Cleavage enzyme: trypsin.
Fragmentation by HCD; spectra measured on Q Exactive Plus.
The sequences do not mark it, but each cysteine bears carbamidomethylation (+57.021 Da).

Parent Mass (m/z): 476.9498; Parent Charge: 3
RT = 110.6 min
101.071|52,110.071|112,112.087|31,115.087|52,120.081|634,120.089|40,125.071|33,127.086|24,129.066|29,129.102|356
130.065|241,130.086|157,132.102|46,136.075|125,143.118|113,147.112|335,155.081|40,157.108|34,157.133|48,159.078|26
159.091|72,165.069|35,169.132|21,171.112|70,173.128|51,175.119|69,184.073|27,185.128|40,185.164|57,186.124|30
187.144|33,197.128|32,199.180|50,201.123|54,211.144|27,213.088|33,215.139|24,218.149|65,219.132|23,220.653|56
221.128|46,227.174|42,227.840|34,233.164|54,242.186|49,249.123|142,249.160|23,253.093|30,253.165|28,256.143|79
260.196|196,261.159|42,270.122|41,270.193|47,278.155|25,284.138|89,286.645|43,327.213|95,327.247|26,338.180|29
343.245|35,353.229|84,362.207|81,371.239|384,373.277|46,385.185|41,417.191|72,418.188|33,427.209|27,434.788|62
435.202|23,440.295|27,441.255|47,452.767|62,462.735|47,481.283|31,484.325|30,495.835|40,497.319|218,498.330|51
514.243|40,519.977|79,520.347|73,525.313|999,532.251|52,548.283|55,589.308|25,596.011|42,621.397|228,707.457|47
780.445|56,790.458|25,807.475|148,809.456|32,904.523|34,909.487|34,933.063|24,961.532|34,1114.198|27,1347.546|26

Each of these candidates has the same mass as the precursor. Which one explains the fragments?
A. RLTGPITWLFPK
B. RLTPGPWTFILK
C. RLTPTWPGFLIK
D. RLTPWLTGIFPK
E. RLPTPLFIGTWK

Final answer: B, RLTPGPWTFILK. The number of matched b and y ions is 7 for A, 15 for B, 11 for C, 6 for D and 4 for E.

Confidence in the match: near certain
Labelled peaks: 112.087: imm. R-NH3, 120.081: imm. F, 127.086: b2-NH3++, 129.102: y1-H2O+, 130.086: y1-NH3+, 147.112: y1+, 155.081: internal PG, 159.091: imm. W, 186.124: b3++, 187.144: y3++, 197.128: internal LT-H2O, 199.180: internal IL-CO, 215.139: internal LT, 221.128: internal TF-CO, 227.174: internal IL, 233.164: internal FI-CO, 242.186: y2-H2O+, 249.123: internal TF, 253.165: b2-NH3+, 256.143: internal PW-CO, 260.196: y2+, 261.159: internal FI, 270.193: b2+, 284.138: internal PW, 343.245: a3+, 353.229: b3-H2O+, 362.207: internal TFI, 371.239: b3+, 373.277: y3+, 385.185: internal PWT, 417.191: internal WTF-H2O, 435.202: internal WTF, 452.767: y7++, 481.283: y8++, 497.319: a5+, 520.347: y4+, 525.313: b5+, 532.251: internal PWTF, 548.283: internal WTFI, 621.397: y5+, 790.458: y6-NH3+, 807.475: y6+, 904.523: y7+, 909.487: b8+